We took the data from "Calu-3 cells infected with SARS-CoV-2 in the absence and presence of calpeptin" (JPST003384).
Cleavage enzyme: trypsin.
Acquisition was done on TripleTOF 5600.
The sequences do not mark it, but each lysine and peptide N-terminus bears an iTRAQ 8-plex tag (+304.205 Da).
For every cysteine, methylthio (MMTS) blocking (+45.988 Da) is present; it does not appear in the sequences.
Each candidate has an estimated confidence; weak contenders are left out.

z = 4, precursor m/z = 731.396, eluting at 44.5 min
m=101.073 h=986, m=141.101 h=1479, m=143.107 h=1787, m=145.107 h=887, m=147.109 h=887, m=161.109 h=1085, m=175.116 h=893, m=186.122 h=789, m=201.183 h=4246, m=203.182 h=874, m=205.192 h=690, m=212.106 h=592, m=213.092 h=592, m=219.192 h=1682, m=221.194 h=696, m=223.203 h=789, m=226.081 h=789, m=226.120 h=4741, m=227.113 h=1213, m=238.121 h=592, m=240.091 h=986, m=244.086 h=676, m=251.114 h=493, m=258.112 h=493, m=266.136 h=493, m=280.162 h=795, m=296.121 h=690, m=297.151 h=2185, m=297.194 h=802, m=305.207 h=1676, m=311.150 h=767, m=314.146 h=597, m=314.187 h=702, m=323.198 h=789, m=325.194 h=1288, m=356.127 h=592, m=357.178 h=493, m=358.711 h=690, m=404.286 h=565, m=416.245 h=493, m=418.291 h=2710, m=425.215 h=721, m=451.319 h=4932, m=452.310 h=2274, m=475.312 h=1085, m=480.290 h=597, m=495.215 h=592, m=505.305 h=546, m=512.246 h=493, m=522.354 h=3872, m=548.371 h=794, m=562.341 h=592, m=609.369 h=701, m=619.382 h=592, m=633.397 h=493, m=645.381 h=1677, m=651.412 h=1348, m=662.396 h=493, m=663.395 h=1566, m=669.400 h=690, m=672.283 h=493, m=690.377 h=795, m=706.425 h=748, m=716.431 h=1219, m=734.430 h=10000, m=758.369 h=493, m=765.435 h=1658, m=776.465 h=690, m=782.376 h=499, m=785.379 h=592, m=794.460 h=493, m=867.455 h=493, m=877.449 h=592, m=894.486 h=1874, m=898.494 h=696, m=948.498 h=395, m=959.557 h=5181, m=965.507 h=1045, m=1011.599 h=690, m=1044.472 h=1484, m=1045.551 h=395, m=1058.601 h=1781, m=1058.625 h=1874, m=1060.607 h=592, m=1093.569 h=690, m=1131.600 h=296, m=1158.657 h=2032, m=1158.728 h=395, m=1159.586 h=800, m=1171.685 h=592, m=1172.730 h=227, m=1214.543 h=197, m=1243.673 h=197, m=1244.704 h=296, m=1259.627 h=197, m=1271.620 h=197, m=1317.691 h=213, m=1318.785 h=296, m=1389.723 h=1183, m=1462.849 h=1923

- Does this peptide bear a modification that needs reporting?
  No modification to report.

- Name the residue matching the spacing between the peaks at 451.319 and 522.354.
  The spacing of 71.035 matches alanine (A), whose residue mass is 71.037.

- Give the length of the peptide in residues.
  Its length is 23 residues.

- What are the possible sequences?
  LGSTAPQVLSTSSPAQQAENEAK
Assignment confidence: 99%
Also possible: none found

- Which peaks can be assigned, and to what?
  297.15 = APQ internal | 418.29 = b1 | 451.32 = y1 | 475.31 = b2 | 522.35 = y2 | 562.34 = b3 | 633.40 = y3-H2O | 645.38 = b4-H2O | 663.40 = b4 | 716.43 = b5-H2O | 734.43 = b5 | 765.44 = y4 | 877.45 = y5-NH3 | 894.49 = y5 | 948.50 = y6-NH3 | 959.56 = b7 | 965.51 = y6 | 1058.63 = b8 | 1093.57 = y7 | 1171.69 = b9 | 1389.72 = y10